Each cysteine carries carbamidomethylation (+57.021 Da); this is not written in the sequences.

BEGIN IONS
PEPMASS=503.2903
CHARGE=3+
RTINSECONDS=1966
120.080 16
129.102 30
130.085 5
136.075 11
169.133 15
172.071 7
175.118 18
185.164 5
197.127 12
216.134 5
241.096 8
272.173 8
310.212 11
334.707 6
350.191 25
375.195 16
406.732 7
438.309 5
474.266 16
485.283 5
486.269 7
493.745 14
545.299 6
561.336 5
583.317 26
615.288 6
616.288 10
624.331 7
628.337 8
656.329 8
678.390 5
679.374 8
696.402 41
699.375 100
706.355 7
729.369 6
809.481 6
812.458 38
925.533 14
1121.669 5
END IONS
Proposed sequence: NGSKPVLIAT(-18.01)AVAER
Estimated confidence: 90%
Molecular formula: C66H114N20O20; Error: -1.8 ppm; Bonds covered: 10 of 14; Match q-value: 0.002
Marked peaks: {"169.133": "int(PV-28)", "172.071": "b2", "175.118": "y1", "197.127": "int(PV)", "216.134": "int(SK)", "241.096": "b3-18", "310.212": "int(PVL)", "350.191": "y7^2", "375.195": "y3", "406.732": "y8^2", "438.309": "int(KPVL)", "474.266": "y4", "545.299": "y5", "561.336": "y11^2", "583.317": "b6", "628.337": "y6", "678.390": "b7-18", "679.374": "b7-17", "696.402": "b7", "699.375": "y7", "809.481": "b8", "812.458": "y8", "925.533": "y9", "1121.669": "y11"}

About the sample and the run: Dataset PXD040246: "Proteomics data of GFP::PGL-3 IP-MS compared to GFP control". Sample origin: Caenorhabditis elegans. Protein digestion was performed with trypsin. Instrument used: Orbitrap Exploris 480. Fragmentation used: HCD.